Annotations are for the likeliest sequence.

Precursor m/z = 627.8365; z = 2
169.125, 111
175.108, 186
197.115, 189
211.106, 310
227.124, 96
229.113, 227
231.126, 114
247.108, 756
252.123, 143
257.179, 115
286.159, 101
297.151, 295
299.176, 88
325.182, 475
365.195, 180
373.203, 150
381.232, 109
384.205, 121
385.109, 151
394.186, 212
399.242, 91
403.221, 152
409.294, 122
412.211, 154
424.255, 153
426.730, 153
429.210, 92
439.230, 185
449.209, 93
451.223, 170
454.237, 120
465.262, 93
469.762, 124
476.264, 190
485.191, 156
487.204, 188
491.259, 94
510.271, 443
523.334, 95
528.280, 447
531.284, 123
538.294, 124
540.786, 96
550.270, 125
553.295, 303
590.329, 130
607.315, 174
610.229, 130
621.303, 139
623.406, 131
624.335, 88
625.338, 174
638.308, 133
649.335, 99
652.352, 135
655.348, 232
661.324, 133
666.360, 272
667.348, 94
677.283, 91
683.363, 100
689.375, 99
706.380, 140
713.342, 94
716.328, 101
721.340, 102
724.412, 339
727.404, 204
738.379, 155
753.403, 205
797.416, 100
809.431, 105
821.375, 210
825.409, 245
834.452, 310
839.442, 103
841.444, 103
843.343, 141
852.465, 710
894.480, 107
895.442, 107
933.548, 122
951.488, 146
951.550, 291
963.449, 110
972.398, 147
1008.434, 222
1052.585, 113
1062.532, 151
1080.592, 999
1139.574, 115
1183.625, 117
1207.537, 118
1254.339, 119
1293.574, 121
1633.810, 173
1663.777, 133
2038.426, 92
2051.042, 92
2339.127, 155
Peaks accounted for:
175.108,y2+
325.182,b4-H2O+
403.221,y4+
424.255,int. PVQV
439.230,int. NPVQ
510.271,b6-H2O+
528.280,b6+
531.284,y5+
553.295,int. PVQVE
607.315,b7-H2O+
625.338,b7+
706.380,b8-H2O+
724.412,b8+
727.404,y7+
834.452,b9-H2O+
841.444,y8+
852.465,b9+
894.480,y9-H2O+
895.442,y9-NH3+
933.548,b10-H2O+
951.488,y10-H2O+
951.550,b10+
1052.585,a11+
1080.592,b11+
Proposed sequence: VSVGANPVQVEVG
Match confidence: firm, 99%
Runners-up: -
Calculated mass: 1253.6616 Da
Error: -2.5 ppm
Backbone bonds with an ion: 7 of 12
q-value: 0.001
Organism: Homo sapiens
Measured neutral mass: 1253.658 Da

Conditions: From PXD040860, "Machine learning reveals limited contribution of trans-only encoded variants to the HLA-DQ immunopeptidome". Organism(s): Homo sapiens. Experimental condition: run type: fraction series; strain: IHW09031; material: HLA-homozygous B lymphoblastoid cells; medium: RPMI with 15% fetal bovine serum and sodium pyruvate; extract: HLA-DQ-bound peptides (SPVL3 antibody affinity eluate); fraction: RP-HPLC fraction 20. Enzyme field: none; sample not digested. These spectra were measured on TripleTOF 5600.